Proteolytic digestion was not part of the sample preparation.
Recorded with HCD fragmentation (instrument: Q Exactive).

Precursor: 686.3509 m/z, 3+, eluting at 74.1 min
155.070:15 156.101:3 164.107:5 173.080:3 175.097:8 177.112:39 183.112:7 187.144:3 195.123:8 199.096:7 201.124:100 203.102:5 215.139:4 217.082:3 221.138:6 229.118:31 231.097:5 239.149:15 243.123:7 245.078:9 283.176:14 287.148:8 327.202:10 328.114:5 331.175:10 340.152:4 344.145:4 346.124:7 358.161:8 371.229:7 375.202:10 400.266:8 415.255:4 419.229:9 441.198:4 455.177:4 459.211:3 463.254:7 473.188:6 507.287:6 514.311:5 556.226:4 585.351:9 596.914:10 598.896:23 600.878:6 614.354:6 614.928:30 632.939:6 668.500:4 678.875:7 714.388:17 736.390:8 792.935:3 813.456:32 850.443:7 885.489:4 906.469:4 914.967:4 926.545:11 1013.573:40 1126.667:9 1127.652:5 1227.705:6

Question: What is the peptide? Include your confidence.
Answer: DLEDLDETISIVEANPRK
Assignment confidence: 0.99
Not ruled out: none found

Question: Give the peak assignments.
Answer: int TI-CO at 187.144; a2 at 201.124; int ET-CO at 203.102; int TI at 215.139; int ED-CO at 217.082; b2 at 229.118; int ET at 231.097; int ED at 245.078; int DET-H2O at 328.114; b3-H2O at 340.152; int DLD at 344.145; int DET at 346.124; b3 at 358.161; y3 at 400.266; int TISI at 415.255; b4-H2O at 455.177; int LDET at 459.211; b4 at 473.188; y9++ at 507.287; y4 at 514.311; y5 at 585.351; y11++ at 614.354; y12++ at 678.875; y6 at 714.388; y13++ at 736.390; y14++ at 792.935; y7 at 813.456; y15++ at 850.443; y16++ at 914.967; y8 at 926.545; y9 at 1013.573; y10 at 1126.667; y11 at 1227.705

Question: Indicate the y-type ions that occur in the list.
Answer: y3, y4, y5, y6, y7, y8, y9, y10, y11, y12, y13, y14, y15 and y16.

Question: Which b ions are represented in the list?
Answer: b2, b3 and b4.

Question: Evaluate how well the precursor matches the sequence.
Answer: We calculate m/z 686.3514, so the error is -0.8 ppm.